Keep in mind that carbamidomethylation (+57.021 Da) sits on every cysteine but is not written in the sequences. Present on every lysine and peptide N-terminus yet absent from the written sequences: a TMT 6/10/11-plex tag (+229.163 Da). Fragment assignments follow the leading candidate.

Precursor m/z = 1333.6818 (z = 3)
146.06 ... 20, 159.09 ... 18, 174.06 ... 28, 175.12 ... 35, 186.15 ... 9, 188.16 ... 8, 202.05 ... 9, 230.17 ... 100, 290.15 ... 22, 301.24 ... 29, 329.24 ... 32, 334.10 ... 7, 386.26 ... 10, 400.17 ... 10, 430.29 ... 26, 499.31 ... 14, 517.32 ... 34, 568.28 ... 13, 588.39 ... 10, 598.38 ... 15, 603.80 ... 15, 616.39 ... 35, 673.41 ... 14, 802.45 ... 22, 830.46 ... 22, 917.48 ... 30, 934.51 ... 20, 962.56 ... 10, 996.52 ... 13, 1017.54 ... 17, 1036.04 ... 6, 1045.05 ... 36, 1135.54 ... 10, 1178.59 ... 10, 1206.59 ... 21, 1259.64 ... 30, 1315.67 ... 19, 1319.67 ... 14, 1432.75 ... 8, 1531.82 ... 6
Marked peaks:
175.12,y(1)
329.24,b(1)
430.29,b(2)
517.32,b(3)
616.39,b(4)
673.41,b(5)
802.45,b(6)
917.48,b(7)
1135.54,b(8)
1206.59,b(9)
1319.67,b(10)
1432.75,b(11)
1531.82,b(12)
1017.54,y(9)-CH4SO
1259.64,y(12)-CH4SO
499.31,b(3)-H2O
598.38,b(4)-H2O
301.24,a(1)
588.39,a(4)
1178.59,a(9)
334.10,int(DW(diox))
830.46,int(PPKYD)
159.09,imm. W
230.17,whole tag
Match: VTSVGEDW(diox)AILVWEPPKYDGGQPVTGYLM(ox)ER, long shot, 20% or VTSVGEDW(diox)AILVW(ox)EPPKYDGGQPVTGYLMER, long shot, 10%
The fragments leave the site open.
Precursor neutral mass: 3998.024 Da

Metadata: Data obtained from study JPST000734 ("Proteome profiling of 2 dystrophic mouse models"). Sample source (organism): Mus musculus. Experimental condition: strain: C57BL/6 background; material: tibialis anterior muscle; health: mixed: healthy and Duchenne muscular dystrophy models; time: 16 weeks of age; multiplexed genotypes: wild type, mdx, mdx52 (3 mice each); fraction: IEF fraction 29. Protein digestion was performed with trypsin. Instrument: Q Exactive, HCD.